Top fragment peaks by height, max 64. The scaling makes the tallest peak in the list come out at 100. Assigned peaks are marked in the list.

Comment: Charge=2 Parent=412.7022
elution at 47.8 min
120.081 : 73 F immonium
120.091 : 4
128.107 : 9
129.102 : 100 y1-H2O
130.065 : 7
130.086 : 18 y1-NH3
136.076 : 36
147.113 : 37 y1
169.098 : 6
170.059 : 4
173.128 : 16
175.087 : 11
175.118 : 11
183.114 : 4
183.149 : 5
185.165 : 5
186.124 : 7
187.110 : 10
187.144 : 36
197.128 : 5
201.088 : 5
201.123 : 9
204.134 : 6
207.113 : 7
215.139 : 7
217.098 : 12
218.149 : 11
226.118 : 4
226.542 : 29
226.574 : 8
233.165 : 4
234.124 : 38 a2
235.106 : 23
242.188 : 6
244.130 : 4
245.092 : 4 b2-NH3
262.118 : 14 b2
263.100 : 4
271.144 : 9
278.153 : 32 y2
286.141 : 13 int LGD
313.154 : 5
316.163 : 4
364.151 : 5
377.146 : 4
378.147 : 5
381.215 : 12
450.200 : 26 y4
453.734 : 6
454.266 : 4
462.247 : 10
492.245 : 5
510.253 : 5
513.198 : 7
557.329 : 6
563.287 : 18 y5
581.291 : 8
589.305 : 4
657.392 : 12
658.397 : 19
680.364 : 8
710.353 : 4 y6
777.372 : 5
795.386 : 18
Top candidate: NFLGDMK
Confidence: firm
Lower-ranked matches: none
Modified residues: none
Formula: C36H57N9O11S
Monoisotopic mass: 823.3898 Da
Intensity explained: 44%
Bond coverage: 5 of 6
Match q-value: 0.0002
Probable second peptide in the scan: VTIKDVAEYAK, 3+, precursor 412.90. Ions: b2 201.123, y2 218.149, y3 381.215, y4 510.253, b5 557.329, y5 581.291, y6 680.364, y7 795.386

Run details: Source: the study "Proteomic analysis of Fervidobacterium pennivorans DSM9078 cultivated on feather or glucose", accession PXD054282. Species: Fervidobacterium pennivorans DSM 9078. The proteins had been digested by trypsin. The data come from Orbitrap Exploris 480.